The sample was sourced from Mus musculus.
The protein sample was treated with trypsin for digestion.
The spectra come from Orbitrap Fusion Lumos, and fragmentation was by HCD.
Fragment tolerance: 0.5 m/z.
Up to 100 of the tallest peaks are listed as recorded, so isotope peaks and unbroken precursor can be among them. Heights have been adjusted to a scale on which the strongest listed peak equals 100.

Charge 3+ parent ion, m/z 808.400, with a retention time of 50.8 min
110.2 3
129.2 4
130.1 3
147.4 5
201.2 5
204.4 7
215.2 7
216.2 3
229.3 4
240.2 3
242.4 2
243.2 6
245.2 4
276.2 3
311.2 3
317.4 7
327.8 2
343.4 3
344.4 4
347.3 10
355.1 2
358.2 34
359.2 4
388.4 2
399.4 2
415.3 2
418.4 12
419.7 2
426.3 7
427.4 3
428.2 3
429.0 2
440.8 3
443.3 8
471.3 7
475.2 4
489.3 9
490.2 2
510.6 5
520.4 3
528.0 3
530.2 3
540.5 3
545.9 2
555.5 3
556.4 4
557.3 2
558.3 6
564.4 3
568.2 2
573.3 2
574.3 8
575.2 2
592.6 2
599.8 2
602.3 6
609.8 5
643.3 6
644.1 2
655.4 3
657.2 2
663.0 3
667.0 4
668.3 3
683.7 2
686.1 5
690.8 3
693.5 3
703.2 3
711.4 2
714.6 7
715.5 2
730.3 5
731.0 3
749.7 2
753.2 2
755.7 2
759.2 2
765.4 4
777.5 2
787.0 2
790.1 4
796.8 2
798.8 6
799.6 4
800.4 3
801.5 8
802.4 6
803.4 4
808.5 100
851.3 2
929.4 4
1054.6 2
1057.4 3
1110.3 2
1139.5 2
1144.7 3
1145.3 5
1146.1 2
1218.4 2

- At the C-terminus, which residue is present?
  Residue: lysine (K).

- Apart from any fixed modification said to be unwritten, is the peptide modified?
  Yes. Modification list: carbamidomethylation on C6 and carbamidomethylation on C7.

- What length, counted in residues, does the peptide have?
  Length: 24 residues.

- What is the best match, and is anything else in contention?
  - ERPSSC(cam)C(cam)AAAGALLQHASPAALGK, probability 99%

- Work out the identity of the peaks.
  y1 147.4; y2 204.4; y3 317.4; y4 388.4; y6 556.4; y8 714.6; b8++ 475.2; b10++ 545.9; b11++ 574.3; b15++ 787.0; b5-NH3 540.5; imm H 110.2; y8 isotope 715.5

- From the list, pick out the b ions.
  b8, b10, b11 and b15.

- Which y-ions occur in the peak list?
  y1, y2, y3, y4, y6 and y8.

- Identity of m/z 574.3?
  The signal at m/z 574.3 corresponds to b11++, namely the first 11 residues (ERPSSCCAAAG), charge 2+.